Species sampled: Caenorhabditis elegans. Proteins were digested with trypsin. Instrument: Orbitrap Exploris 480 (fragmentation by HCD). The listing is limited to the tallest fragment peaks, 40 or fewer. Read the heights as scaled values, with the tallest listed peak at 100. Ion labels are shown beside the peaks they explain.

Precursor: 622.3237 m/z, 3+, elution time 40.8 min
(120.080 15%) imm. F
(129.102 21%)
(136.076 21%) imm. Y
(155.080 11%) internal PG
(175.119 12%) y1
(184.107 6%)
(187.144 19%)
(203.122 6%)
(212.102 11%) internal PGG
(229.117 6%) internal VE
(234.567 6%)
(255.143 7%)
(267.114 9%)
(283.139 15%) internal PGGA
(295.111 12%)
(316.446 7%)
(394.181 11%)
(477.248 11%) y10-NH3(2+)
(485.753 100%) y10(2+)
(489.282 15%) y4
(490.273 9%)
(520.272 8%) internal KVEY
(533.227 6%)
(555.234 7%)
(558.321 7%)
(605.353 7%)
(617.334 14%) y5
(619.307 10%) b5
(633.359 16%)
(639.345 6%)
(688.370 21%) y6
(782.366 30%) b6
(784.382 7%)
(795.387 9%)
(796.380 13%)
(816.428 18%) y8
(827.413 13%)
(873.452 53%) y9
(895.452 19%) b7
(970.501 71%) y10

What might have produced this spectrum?
DFKVEYIPGGAAQNSLR
Match probability: 99%

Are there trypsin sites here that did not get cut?
1 skipped, after K3.

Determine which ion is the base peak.
The ion observed at m/z 485.753 is y10(2+). It represents the last 10 residues (PGGAAQNSLR), charge 2+.

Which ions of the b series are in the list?
b5, b6 and b7.